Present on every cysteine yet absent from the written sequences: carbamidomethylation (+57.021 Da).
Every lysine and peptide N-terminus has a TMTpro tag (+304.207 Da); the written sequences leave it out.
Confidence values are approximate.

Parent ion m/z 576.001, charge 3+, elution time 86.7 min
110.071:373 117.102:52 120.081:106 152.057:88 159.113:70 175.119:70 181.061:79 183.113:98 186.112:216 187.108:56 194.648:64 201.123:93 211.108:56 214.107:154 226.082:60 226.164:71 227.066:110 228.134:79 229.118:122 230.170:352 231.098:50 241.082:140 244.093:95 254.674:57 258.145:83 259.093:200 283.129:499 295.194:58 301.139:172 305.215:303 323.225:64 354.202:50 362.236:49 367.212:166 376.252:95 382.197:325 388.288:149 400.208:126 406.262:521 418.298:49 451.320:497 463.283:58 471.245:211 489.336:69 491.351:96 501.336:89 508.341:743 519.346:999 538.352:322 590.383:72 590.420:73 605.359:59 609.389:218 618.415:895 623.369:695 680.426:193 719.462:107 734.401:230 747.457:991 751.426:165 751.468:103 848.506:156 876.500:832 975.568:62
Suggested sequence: TIVEEVQDGK
Confidence: secure, 99%
PTMs: only the fixed ones
Elemental formula: C63[13C]14H130N14[15N]4O25
Explained intensity: 65%
Cleavages seen: 9 of 9
From protein: Keratin, type I cytoskeletal 17 (KRT17, Q04695)
Position in protein: 410-419
Species: Homo sapiens
Neutral mass: 1724.981 Da
Order not fixed by the main ion series: none
Annotation: b2 519.346; b4 747.457; b3 618.415; b5 876.500; y2 508.341; y3 623.369; b1 406.262; y1 451.320; intact tag 305.215; y4-NH3 734.401; internal IVEE 471.245; internal EE 259.093; y4-H2O^2+ 367.212; y4 751.426; a5 848.506; internal EE-H2O 241.082; internal VE 229.118; a4 719.462; a2 491.351; internal QD 244.093; internal VE-CO 201.123; b2-H2O 501.336; internal VQ 228.134; a3 590.420; y1^2+ 226.164; b6 975.568; y3-H2O 605.359; y2^2+ 254.674; internal VE-H2O 211.108; internal EE-CO 231.098

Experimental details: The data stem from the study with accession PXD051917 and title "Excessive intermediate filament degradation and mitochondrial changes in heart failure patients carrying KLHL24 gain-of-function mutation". The analysed material came from Homo sapiens. The peptides result from digestion with trypsin. How were the spectra acquired? On Orbitrap Exploris 480, using HCD.